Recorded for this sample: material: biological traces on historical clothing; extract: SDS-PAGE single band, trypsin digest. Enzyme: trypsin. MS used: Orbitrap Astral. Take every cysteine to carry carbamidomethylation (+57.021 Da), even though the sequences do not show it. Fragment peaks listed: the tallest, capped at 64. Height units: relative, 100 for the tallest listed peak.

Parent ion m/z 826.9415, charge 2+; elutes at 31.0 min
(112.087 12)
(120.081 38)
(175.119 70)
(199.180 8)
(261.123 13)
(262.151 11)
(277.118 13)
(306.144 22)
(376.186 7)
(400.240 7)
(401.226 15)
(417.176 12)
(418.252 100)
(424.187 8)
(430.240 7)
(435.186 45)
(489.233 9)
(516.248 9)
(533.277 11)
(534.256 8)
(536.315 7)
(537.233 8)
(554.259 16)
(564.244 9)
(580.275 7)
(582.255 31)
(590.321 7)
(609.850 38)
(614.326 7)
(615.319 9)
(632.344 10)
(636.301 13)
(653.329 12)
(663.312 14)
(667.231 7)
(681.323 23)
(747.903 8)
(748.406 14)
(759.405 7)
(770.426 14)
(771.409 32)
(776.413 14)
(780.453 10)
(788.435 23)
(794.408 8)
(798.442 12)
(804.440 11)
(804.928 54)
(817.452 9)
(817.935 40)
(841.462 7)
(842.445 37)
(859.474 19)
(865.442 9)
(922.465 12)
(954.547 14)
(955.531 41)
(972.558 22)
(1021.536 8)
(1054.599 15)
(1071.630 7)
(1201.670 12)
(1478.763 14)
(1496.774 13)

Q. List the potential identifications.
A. TGFEFVLAGVVDSRR [99%]

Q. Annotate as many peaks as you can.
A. immonium R-NH3 at 112.087 | immonium F at 120.081 | y1 at 175.119 | internal-FE at 277.118 | b3 at 306.144 | internal-EFV at 376.186 | y3-H2O at 400.240 | y3-NH3 at 401.226 | b4-H2O at 417.176 | y3 at 418.252 | internal-FEF at 424.187 | y8^2+ at 430.240 | b4 at 435.186 | y4-NH3 at 516.248 | y4 at 533.277 | y10^2+ at 536.315 | a5 at 554.259 | b5-H2O at 564.244 | b5 at 582.255 | y11^2+ at 609.850 | y5-NH3 at 615.319 | y5 at 632.344 | a6 at 653.329 | b6-H2O at 663.312 | b6 at 681.323 | y13^2+ at 747.903 | y13^2+ 13C at 748.406 | y7-H2O at 770.426 | y7-NH3 at 771.409 | y14^2+ at 776.413 | y7 at 788.435 | b7 at 794.408 | precursor-H2O^2+ at 817.935 | y8-H2O at 841.462 | y8-NH3 at 842.445 | y8 at 859.474 | b8 at 865.442 | b9 at 922.465 | y9-H2O at 954.547 | y9-NH3 at 955.531 | y9 at 972.558 | b10 at 1021.536 | y10-NH3 at 1054.599 | y10 at 1071.630 | y11-NH3 at 1201.670 | b14 at 1478.763